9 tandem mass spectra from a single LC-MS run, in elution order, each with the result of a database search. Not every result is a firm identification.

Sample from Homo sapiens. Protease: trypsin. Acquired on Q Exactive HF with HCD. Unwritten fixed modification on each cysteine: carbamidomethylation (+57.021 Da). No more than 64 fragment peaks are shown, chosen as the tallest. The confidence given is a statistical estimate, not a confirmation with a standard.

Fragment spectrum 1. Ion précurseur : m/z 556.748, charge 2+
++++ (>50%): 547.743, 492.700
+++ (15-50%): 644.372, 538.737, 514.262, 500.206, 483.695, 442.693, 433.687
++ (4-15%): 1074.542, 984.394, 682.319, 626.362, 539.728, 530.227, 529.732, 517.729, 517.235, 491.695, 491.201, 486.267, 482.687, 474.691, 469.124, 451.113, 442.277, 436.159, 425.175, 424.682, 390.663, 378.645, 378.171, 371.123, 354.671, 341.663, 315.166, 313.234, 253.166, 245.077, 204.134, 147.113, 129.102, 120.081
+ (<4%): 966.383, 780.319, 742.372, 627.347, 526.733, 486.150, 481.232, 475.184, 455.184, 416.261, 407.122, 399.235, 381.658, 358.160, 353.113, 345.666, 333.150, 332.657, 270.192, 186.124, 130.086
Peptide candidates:
1. LDELRDEGK, carrying a calcium ion in place of two protons (+37.947 Da) at an undetermined site 0.90
Measured neutral mass: 1111.481 Da
Peaks accounted for: y1-H2O 129.102; y1-NH3 130.086; y1 147.113; y2-H2O 186.124; y2 204.134; internal DE 245.077; internal LR 270.192; y3-H2O 353.113; b3 358.160; y3 371.123; y6(2+) 378.171; internal ELR 399.235; y7-H2O(2+) 433.687; y7(2+) 442.693; b7(2+) 455.184; y4-NH3 469.124; b8-H2O(2+) 474.691; b8-NH3(2+) 475.184; b8(2+) 483.695; y4 486.150; y8-H2O(2+) 491.201; y8-NH3(2+) 491.695; y8(2+) 500.206; internal DELR 514.262; parent-H2O(2+) 547.743; b5 627.347; b6 742.372; b8 966.383

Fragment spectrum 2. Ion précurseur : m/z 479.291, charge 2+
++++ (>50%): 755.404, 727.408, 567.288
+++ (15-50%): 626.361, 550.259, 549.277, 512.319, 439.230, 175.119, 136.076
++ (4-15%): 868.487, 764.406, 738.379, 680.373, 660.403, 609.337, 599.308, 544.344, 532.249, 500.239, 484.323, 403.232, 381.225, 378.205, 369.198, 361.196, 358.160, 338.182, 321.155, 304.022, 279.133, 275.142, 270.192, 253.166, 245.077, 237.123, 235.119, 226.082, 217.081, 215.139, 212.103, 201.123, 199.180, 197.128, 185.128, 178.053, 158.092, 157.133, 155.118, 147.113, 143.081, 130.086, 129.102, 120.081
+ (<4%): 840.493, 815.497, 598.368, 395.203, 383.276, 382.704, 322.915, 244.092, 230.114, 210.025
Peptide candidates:
1. AAASIANIVK 0.35
2. LRLENRR via the M+1 peak 0.25
Measured neutral mass: 956.567 Da
Peaks accounted for, assuming the first: y1-H2O 129.102; y1-NH3 130.086; b2 143.081; y1 147.113; y5 544.344; b7 599.308; y8 815.497

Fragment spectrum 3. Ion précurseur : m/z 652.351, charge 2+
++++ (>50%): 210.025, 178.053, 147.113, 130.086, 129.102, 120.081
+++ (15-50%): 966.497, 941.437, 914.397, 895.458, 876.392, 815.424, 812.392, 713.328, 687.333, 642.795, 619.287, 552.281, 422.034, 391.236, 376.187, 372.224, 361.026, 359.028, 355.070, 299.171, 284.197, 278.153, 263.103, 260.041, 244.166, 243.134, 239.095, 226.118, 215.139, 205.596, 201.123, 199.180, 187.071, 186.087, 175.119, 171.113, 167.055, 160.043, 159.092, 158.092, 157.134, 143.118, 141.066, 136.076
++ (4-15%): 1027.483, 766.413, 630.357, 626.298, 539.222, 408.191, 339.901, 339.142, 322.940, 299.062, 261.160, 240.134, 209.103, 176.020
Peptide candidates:
1. FDLLKDEAPQK 0.99
Cleavages seen: 6 of 10
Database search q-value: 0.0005
Measured neutral mass: 1302.687 Da
Peaks accounted for: imm F 120.081; y1-H2O 129.102; y1-NH3 130.086; y1 147.113; b2 263.103; y3 372.224; b3 376.187; y6 687.333; y7 815.424

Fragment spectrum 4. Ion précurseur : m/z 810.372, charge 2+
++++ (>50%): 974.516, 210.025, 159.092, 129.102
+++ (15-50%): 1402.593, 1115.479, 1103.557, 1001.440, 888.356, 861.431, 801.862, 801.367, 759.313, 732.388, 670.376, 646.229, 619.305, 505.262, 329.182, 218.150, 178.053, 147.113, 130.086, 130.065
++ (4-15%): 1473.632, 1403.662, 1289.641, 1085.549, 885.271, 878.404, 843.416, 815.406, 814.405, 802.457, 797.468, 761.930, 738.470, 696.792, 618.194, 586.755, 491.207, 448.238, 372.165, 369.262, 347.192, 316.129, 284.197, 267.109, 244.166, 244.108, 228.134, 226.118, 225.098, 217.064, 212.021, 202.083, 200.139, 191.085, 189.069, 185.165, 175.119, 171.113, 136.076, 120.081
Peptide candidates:
1. M(ox)S(-h2o)GGWELELNGTEAK 0.90
Cleavages seen: 12 of 14
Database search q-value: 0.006
Measured neutral mass: 1618.729 Da
Peaks accounted for: y1-H2O 129.102; y1-NH3 130.086; y1 147.113; imm W 159.092; a2 189.069; y2-H2O 200.139; b2 217.064; y2 218.150; internal LN 228.134; internal GW 244.108; b4-CH4SO 267.109; internal WE 316.129; y3-H2O 329.182; y3 347.192; y4 448.238; y5 505.262; y6 619.305; b6 646.229; y7 732.388; b7 759.313; parent-H2O(2+) 801.367; parent-NH3(2+) 801.862; y8-H2O 843.416; y8 861.431; b8 888.356; y9 974.516; b9 1001.440; y10-H2O 1085.549; y10 1103.557; b10 1115.479; y11 1289.641; b13 1402.593; b14 1473.632

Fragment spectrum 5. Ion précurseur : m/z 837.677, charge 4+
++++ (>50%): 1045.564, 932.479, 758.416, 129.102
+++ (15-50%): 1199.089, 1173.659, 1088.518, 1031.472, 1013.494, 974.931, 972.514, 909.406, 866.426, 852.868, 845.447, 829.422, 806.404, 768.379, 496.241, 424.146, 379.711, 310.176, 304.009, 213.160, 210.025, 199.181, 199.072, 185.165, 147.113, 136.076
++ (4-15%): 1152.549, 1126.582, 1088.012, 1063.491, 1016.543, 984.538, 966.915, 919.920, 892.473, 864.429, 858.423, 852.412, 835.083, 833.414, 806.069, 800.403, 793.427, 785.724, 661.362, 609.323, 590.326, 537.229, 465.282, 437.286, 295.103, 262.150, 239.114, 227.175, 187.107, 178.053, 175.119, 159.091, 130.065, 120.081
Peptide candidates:
1. IITHPNFNGNTLDNDIMLIKLSSPATLNSR with a potassium ion in place of a proton (+37.956 Da) (unlocalised) 0.90
Measured neutral mass: 3346.679 Da
Peaks accounted for: imm F 120.081; y1 175.119; a2 199.181; b2 227.175; internal TH 239.114; y2 262.150; y7(2+) 379.711; a4 437.286; b4 465.282; y5 590.326; y6 661.362; y7 758.416; b20(3+) 768.379; b21(3+) 806.069; b21(3+) M+1 806.404; parent-NH3(4+) 833.414; b22(3+) 835.083; y8 845.447; b15(2+) 852.868; b16(2+) 909.406; y9 932.479; b17(2+) 974.931; y18(2+) 1013.494; b18(2+) 1031.472; y10 1045.564; b19(2+) 1088.012; b19(2+) M+1 1088.518; y11 1173.659

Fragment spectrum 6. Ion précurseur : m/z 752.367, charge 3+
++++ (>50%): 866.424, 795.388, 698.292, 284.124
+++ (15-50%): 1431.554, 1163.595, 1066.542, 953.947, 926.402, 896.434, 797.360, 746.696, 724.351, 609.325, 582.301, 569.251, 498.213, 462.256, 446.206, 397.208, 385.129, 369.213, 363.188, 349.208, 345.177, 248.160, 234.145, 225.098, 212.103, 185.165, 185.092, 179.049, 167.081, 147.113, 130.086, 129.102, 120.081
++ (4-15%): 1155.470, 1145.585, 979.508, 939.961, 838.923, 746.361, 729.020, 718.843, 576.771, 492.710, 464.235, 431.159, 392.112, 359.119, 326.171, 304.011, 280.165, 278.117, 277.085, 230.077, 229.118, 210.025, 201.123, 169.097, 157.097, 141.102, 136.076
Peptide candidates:
1. ASAFALQEQPVVNAVIDDTTK and a calcium ion in place of two protons (+37.947 Da), position not fixed by the fragments 0.40
Measured neutral mass: 2254.079 Da
Peaks accounted for: imm F 120.081; y1-H2O 129.102; y1-NH3 130.086; y1 147.113; b3-H2O 212.103; y2 248.160; y3 349.208; y4 464.235; parent-H2O(3+) 746.361; parent-NH3(3+) 746.696; y17(2+) 939.961

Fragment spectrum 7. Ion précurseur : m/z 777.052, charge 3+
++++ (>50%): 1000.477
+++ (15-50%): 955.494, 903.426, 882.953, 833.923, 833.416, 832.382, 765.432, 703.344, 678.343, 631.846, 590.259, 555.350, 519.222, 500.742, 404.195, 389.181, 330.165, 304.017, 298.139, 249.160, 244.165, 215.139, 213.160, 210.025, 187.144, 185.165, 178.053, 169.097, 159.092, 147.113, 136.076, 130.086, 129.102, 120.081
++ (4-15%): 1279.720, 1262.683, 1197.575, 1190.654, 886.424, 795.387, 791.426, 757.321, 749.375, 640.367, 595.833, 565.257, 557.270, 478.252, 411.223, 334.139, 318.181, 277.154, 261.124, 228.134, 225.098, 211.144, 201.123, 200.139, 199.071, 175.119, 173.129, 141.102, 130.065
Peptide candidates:
1. TLDLSNNQLSEIPAELADCPK via the M+1 peak 0.90
Cleavages seen: 12 of 20
Measured neutral mass: 2328.134 Da (M+1 peak)
Peaks accounted for: y1-H2O 129.102; y1-NH3 130.086; y1 147.113; a2 187.144; b2 215.139; y2 244.165; internal PAE 298.139; b3 330.165; y3 404.195; internal EIPA 411.223; y9(2+) 500.742; y4 519.222; y5 590.259; y6 703.344; y7 832.382; b8 886.424; y8 903.426; y9 1000.477; b11-H2O 1197.575

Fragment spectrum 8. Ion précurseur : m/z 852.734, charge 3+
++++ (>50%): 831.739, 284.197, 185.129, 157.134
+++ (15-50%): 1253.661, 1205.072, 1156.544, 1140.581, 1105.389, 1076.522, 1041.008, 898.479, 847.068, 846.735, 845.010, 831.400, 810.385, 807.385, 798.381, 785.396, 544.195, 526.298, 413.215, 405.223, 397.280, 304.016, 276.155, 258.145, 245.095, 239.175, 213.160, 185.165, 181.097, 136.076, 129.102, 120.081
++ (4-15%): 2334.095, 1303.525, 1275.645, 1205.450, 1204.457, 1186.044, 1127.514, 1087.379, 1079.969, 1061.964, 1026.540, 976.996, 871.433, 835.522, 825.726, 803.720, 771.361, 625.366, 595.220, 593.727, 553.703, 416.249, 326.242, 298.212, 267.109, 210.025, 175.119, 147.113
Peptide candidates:
1. M(ox)PCAEDYLSVVLNQLCVLHEK, carrying a sodium ion in place of a proton (+21.982 Da) at an undetermined site 0.90
Measured neutral mass: 2555.180 Da
Peaks accounted for: y1-H2O 129.102; imm Y 136.076; y1 147.113; b2-CH4SO 181.097; b2 245.095; y2-H2O 258.145; y2 276.155; y3 413.215; y4 526.298; y5 625.366; y6 785.396; y20(3+) 803.720; parent-CH4SO(3+) 831.400; parent-CH4SO(3+) M+1 831.739; parent-H2O(3+) 846.735; parent-NH3(3+) 847.068; y7 898.479; y8 1026.540; y17(2+) 1041.008; y18(2+) 1076.522; b9-H2O 1087.379; b9 1105.389; y9 1140.581; y19(2+) 1156.544; b10 1204.457; y20(2+) 1205.072; b10 M+1 1205.450; y10 1253.661; b11 1303.525

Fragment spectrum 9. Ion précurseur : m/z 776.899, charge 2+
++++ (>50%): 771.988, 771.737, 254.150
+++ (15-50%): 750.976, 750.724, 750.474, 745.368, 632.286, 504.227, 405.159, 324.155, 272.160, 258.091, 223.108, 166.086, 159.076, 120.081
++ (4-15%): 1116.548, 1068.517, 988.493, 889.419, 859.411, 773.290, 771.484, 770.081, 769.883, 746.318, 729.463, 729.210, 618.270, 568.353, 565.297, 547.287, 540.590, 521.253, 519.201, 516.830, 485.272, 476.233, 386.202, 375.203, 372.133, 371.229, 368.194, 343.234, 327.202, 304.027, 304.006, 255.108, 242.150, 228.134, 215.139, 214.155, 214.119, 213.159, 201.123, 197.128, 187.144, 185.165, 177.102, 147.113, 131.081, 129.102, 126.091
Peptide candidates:
1. ASLVNPCFVQITGF 0.99
Cleavages seen: 10 of 13
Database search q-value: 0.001
Measured neutral mass: 1551.783 Da
Peaks accounted for: imm F 120.081; a2 131.081; b2 159.076; y1 166.086; y2 223.108; b3-H2O 254.150; b3 272.160; y3 324.155; internal LVN 327.202; a4 343.234; b4 371.229; internal NPC 372.133; internal FVQ 375.203; internal PCF 405.159; b5 485.272; internal PCFV 504.227; internal NPCF 519.201; y5-H2O 547.287; y5 565.297; internal PCFVQ 632.286; internal PCFVQI 745.368; b8 889.419; b9 988.493; y9 1068.517; b10 1116.548